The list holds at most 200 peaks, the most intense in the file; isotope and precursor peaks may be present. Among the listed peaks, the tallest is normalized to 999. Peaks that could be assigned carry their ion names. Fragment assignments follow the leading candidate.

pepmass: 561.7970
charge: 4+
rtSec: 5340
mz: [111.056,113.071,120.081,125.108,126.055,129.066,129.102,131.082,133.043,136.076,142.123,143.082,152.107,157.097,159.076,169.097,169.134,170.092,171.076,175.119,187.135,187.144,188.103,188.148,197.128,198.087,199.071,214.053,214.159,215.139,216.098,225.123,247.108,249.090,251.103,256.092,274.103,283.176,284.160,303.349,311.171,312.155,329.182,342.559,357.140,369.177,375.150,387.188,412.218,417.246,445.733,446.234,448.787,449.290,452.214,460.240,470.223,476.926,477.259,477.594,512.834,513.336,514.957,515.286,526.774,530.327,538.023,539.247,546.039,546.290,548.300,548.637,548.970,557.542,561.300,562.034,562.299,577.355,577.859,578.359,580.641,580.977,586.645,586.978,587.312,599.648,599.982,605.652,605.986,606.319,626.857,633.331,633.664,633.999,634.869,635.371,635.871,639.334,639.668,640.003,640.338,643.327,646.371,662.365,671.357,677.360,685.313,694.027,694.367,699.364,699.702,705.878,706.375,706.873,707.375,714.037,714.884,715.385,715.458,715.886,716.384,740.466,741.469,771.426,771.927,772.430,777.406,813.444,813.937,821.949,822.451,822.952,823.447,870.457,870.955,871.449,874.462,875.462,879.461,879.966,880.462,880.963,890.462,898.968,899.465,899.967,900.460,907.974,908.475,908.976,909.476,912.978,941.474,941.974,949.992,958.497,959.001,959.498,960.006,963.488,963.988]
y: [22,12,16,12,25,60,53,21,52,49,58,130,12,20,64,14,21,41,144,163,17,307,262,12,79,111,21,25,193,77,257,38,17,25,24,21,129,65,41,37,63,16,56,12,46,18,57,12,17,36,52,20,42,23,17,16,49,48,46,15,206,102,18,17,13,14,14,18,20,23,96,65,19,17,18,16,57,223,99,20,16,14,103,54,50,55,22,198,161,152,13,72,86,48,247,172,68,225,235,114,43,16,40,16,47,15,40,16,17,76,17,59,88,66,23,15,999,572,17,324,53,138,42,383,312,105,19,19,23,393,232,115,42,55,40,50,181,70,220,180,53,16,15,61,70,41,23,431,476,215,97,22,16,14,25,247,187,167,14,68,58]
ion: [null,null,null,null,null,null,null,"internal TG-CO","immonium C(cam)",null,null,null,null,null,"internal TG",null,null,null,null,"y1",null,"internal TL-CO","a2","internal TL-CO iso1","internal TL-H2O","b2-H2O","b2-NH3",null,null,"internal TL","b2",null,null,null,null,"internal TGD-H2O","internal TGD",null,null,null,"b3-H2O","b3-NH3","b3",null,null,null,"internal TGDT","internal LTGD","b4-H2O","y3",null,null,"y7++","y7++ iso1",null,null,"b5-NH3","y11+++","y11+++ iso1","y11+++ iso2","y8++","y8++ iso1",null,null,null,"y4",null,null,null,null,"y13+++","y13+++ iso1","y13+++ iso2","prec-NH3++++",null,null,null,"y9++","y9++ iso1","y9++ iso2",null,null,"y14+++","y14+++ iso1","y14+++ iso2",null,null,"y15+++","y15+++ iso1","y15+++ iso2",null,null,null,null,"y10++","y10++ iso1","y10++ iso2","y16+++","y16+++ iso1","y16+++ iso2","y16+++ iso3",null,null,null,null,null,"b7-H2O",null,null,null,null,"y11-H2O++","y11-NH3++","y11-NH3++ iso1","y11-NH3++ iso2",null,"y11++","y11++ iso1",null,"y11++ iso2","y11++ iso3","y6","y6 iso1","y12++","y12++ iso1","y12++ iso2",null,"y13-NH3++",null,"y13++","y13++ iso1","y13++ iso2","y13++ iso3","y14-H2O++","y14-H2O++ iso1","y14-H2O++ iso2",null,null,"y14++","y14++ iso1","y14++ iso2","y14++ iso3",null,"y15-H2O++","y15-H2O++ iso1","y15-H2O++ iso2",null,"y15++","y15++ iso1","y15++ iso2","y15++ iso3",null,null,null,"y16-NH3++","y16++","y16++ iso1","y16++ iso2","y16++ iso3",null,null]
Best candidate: NTLTGDTLC[+57.0215]DEKRPIILER, almost certain
Mods: carbamidomethylation on C9
Elemental formula: C94H162N28O33S
Theoretical neutral mass: 2243.1580 Da
Error: +0.4 ppm
Share of listed intensity explained: 81%
Cleavages seen: 15 of 18
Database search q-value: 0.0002
Precursor neutral mass: 2243.159 Da
Order not fixed by the main ion series: N1-T2, P14-I15, L17-E18

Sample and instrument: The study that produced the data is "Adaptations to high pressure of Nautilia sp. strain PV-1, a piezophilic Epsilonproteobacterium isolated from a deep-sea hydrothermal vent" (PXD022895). Material from Nautilia sp. PV-1 was analysed. Protein digestion was performed with trypsin. Mass spectrometer used: Q Exactive HF.